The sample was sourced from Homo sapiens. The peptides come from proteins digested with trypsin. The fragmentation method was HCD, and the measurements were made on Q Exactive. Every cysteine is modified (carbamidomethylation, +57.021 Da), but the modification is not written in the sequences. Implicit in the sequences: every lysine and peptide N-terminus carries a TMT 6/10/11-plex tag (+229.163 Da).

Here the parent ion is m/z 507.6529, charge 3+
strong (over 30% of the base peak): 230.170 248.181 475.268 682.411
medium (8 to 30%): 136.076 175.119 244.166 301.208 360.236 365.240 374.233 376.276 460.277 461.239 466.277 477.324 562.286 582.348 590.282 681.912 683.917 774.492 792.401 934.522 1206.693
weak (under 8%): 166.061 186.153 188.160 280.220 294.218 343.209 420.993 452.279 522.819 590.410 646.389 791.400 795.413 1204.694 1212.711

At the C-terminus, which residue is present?
Lysine, symbol K.

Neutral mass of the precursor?
1519.937 Da, from (m/z − 1.00728) × 3.

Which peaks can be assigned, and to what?
230.170 is intact tag, 294.218 is b1 2+, 374.233 is b2 2+, 376.276 is y1, 466.277 is b4 2+, 477.324 is y2, 522.819 is b5 2+, 590.410 is y3, 774.492 is y5, 934.522 is y6

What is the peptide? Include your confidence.
KCPSLTK
Conf.: firm
Alternatives: none close